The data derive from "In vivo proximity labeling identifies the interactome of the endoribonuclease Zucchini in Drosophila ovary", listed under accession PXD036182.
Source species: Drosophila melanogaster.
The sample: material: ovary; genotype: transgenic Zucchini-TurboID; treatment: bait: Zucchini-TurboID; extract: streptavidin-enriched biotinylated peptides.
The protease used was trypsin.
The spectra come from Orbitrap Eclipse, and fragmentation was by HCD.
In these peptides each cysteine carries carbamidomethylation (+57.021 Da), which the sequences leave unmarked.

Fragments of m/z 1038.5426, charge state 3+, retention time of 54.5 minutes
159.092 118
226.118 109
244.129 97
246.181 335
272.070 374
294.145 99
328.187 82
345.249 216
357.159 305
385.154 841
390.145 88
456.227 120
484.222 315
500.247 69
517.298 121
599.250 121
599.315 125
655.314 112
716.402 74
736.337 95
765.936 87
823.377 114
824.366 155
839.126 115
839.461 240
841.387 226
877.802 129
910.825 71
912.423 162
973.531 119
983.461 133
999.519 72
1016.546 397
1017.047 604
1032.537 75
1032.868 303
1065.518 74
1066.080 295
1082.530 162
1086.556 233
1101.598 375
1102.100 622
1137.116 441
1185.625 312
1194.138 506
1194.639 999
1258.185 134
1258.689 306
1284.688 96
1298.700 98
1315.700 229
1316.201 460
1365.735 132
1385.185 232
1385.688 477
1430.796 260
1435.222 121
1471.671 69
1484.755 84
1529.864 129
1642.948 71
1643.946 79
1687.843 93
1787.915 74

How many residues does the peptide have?
Number of residues: 30.

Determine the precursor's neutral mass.
3112.606 Da, calculated as (m/z − 1.00728) × 3.

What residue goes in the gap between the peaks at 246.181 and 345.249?
The step is 99.068; valine (V) has residue mass 99.068 and matches it.

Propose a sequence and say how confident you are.
(pyro)-QCIVDKNAAVSCAALVSSLRLANTAGDVVK [confident, 99%]

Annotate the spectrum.
244.129 internal DK | 246.181 y2+ | 272.070 b2+ | 328.187 internal IVD | 345.249 y3+ | 357.159 a3+ | 385.154 b3+ | 390.145 internal SCAA | 456.227 a4+ | 484.222 b4+ | 517.298 y5+ | 599.250 b5+ | 736.337 b14++ | 823.377 b7-H2O+ | 824.366 b7-NH3+ | 841.387 b7+ | 912.423 b8+ | 983.461 b9+ | 1016.546 y20++ | 1017.047 y20++ 13C | 1032.537 precursor-H2O+++ | 1032.868 precursor-NH3+++ | 1066.080 y21++ | 1082.530 b10+ | 1101.598 y22++ | 1102.100 y22++ 13C | 1137.116 y23++ | 1185.625 y24-NH3++ | 1194.138 y24++ | 1194.639 y24++ 13C | 1258.185 y25++ | 1258.689 y25++ 13C | 1315.700 y26++ | 1316.201 y26++ 13C | 1385.185 b27++ | 1385.688 b27++ 13C | 1430.796 y14+ | 1471.671 b14+ | 1529.864 y15+ | 1642.948 y16+ | 1643.946 y16+ 13C

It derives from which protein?
Coatomer subunit gamma (gammaCOP, Q8I0G5), residues 151 to 180 (not unique: other genes encoding it, 1).

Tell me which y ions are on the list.
y2, y3, y5, y14, y15, y16, y20, y21, y22, y23, y24, y25 and y26.